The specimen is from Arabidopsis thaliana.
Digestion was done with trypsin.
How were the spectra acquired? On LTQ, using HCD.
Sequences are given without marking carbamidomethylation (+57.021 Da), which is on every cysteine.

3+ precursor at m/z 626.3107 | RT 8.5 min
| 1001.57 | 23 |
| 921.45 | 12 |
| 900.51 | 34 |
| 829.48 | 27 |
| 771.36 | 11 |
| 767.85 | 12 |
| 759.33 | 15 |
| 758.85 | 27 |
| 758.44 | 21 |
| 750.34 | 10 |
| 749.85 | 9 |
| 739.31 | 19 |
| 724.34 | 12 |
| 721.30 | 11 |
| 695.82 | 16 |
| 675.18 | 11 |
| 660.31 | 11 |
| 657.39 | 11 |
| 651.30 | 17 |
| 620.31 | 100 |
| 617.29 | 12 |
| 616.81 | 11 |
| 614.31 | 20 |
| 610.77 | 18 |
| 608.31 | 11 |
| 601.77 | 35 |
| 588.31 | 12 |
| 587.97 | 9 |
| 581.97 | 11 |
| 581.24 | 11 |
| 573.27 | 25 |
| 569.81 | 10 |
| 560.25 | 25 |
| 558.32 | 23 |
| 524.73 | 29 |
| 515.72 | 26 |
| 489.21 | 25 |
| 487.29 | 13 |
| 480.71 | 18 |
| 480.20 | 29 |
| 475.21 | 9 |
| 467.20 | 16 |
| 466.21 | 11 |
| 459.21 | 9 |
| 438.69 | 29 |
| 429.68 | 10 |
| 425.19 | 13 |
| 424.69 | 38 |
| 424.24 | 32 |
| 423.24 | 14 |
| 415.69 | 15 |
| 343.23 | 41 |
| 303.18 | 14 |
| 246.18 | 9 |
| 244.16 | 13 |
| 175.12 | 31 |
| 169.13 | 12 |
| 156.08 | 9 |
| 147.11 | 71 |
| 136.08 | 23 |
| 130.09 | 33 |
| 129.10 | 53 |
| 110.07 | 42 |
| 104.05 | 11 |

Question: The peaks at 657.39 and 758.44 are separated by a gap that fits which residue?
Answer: It works out to 101.05, which fits threonine (T) (residue mass 101.05).

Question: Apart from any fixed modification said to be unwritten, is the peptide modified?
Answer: No modifications to list.

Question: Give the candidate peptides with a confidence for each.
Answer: DRDGHGTHTAATVAGSPVK (99%)

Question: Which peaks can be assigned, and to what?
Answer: parent-H2O^3 (620.31) | y1 (147.11) | y1-H2O (129.10) | imm. H (110.07) | y3 (343.23) | b12-H2O^2 (601.77) | y10 (900.51) | y1-NH3 (130.09) | b8^2 (438.69) | b10^2 (524.73) | y9 (829.48) | b16-H2O^2 (758.85) | b10-H2O^2 (515.72) | b9^2 (489.21) | b11^2 (560.25) | y6 (558.32) | y8 (758.44) | b7 (739.31) | b12^2 (610.77) | b13-H2O^2 (651.30) | b14^2 (695.82) | b16-NH3^2 (759.33) | y5 (487.29) | y18^3 isotope (588.31) | b15^2 (724.34) | b16^2 (767.85) | y7 (657.39) | b5 (581.24) | b7-H2O (721.30) | b13^2 (660.31) | b8-H2O^2 (429.68) | y12^2 (569.81) | y18^3 (587.97) | y2 (246.18)